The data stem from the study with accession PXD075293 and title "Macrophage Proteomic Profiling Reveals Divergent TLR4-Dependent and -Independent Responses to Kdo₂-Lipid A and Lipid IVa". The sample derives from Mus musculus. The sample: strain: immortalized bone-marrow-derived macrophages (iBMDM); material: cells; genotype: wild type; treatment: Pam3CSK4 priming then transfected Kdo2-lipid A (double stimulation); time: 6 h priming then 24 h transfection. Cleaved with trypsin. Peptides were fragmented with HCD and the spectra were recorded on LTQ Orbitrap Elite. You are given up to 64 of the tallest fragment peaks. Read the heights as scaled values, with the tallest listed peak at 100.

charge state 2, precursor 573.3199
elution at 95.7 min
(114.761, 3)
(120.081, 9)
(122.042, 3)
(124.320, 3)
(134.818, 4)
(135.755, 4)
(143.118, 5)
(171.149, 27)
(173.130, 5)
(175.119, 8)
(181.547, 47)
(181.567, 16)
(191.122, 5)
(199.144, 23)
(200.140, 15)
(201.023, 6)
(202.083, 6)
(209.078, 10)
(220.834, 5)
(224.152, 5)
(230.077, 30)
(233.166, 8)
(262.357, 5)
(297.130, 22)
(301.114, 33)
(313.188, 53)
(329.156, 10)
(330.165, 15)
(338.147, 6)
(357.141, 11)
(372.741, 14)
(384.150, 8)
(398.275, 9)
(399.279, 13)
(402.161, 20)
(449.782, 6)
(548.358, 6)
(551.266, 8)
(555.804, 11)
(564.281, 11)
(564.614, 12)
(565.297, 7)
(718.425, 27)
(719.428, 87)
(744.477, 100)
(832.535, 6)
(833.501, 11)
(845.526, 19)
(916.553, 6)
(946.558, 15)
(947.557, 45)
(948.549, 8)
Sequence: DNATPVFLLR (0.99)
Monoisotopic mass: 1144.6241 Da | Share of listed intensity explained: 31% | Measured neutral mass: 1144.625 Da | Residues whose order the peaks leave open: D1-N2, P5-V6, F7-L9
Interpreted peaks: 175.119 (y1); 548.358 (y4); 744.477 (y6); 372.741 (y6(2+)); 845.526 (y7); 916.553 (y8); 230.077 (b2); 301.114 (b3); 402.161 (b4); 449.782 (y8-18(2+)); 384.150 (b4-18); 202.083 (a2); 120.081 (imm(F))